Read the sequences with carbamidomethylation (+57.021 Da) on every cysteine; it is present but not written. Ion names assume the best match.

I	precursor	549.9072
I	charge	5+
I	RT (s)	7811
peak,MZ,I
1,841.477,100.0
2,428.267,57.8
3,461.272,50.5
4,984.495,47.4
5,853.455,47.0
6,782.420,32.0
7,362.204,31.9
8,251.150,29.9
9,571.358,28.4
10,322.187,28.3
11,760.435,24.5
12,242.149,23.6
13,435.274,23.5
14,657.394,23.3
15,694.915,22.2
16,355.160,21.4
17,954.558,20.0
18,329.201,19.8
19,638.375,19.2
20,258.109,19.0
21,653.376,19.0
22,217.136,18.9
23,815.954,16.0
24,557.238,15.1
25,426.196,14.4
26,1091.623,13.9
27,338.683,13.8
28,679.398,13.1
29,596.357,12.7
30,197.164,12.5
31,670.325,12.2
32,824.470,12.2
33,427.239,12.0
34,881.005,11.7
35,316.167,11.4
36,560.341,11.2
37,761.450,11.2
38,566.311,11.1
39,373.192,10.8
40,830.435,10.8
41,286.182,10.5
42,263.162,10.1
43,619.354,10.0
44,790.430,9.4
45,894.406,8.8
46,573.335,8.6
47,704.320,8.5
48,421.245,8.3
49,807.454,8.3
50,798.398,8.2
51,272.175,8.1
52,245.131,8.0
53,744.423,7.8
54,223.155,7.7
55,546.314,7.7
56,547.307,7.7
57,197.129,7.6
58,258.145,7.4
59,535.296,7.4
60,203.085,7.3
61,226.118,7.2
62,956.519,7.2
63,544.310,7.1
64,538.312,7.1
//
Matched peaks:
ion	m/z
y3+ +SQK	362.204
y4+ +V	461.272
y5+ +V	560.341
y6+ +P	657.394
y6++	329.201
y7+ +S	744.423
y8+ +P	841.477
y8++	421.245
y9+ +L	954.558
y10+ +H	1091.623
y10++	546.314
y12++ +AI	638.375
y13++ +I	694.915
y14++ +M	760.435
y15++ +Q	824.470
y16++ +L	881.005
b3+ +KWL	428.267
b4++ +P	263.162
b5+ +A	596.357
b6+ +G	653.376
b7+ +E	782.420
b8+ +A	853.455
b9+ +M	984.495
y2-NH3+	258.145
y15-NH3++	815.954
b12-NH3++	670.325
int. PV	197.129
int. AM	203.085
int. ML-CO	217.136
int. IH-CO	223.155
int. PAG	226.118
int. LQ	242.149
int. ML	245.131
int. IH	251.150
int. AGE	258.109
int. AML	316.167
int. AIH	322.187
int. PAGE	355.160
int. MLQ	373.192
int. PAGEA	426.196
int. IAIH	435.274
int. PAGEAM	557.238
Rank 1: KWLPAGEAMLQMIAIHLPSPVVSQK as its M+1 isotope (0.99)
Modifications: none | Calculated mass: 2743.4917 Da | Backbone bonds with an ion: 19 of 24 | Organism: Nematostella vectensis | Order not shown by the fragments: K1-L3, A14-I15, S23-K25

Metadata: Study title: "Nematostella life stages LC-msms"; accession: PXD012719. Taxon: Nematostella vectensis. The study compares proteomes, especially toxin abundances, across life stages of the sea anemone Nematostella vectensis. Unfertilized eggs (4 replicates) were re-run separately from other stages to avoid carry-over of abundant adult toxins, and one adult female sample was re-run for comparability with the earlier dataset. Cleavage enzyme: trypsin. Fragmentation: HCD; instrument: Q Exactive.